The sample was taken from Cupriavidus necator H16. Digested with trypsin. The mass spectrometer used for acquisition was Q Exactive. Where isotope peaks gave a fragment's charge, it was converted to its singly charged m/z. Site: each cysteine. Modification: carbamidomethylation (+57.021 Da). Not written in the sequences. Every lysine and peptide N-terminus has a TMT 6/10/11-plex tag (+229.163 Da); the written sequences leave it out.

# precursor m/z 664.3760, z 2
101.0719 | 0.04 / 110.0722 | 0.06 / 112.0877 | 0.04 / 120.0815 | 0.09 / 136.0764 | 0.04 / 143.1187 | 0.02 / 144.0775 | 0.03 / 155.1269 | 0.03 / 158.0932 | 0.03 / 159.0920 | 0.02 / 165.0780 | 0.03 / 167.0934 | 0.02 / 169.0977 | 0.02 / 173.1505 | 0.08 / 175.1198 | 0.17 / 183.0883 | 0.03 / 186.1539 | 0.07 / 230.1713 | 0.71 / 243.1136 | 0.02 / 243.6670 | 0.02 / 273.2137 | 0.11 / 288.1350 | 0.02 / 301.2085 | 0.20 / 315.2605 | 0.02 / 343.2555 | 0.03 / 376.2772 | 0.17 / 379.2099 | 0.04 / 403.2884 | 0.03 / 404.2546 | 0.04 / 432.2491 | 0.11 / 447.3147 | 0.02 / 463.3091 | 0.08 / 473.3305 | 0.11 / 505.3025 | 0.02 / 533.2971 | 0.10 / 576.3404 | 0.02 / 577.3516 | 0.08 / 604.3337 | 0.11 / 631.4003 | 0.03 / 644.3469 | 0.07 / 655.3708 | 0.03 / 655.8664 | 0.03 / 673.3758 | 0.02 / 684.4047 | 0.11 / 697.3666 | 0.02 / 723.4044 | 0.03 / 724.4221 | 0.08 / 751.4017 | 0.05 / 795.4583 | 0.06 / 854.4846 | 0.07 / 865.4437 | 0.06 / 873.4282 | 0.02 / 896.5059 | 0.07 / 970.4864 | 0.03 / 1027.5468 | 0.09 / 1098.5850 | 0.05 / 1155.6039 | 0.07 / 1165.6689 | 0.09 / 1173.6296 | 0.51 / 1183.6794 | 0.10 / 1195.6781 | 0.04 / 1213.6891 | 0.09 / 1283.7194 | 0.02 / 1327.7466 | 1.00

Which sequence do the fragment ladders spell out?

Precursor m/z 664.3760, charge 2+, neutral mass 1326.737 Da.

From a start of water plus a proton (19.018), the y ions read from the C-terminal end:
y1 376.2772: +357.2594 = K(+229.16)
y2 463.3091: +87.0319 = S
y3 577.3516: +114.0425 = N
y4 724.4221: +147.0705 = F
y5 795.4583: +71.0362 = A
y6 896.5059: +101.0476 = T
y7 1027.5468: +131.0409 = M
Mass difference, last y ion to MH+: 300.20 = A with the terminal +229.16

b ions: N-terminus first, starting mass one proton (1.007):
b1 301.2085: +300.2012 = A with the terminal +229.16
b2 432.2491: +131.0406 = M
b3 533.2971: +101.0480 = T
b4 604.3337: +71.0366 = A
b5 751.4017: +147.0680 = F
b6 865.4437: +114.0420 = N
Between the last b ion and the whole peptide (MH+ - H2O): 444.29 = possibly K(+229.16) + S (order not shown)

The peptide comes out as AMTAFNSK, calculated mass 1326.737 Da.

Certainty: high, 99%
Fragment annotation:
376.28: y1
463.31: y2
577.35: y3
724.42: y4
795.46: y5
896.51: y6
1027.55: y7
301.21: b1
432.25: b2
533.30: b3
604.33: b4
751.40: b5
865.44: b6
273.21: a1
404.25: a2
505.30: a3
576.34: a4
723.40: a5
655.37: parent-H2O^2
655.87: parent-NH3^2
1327.75: parent
120.08: Imm-F
230.17: tag ion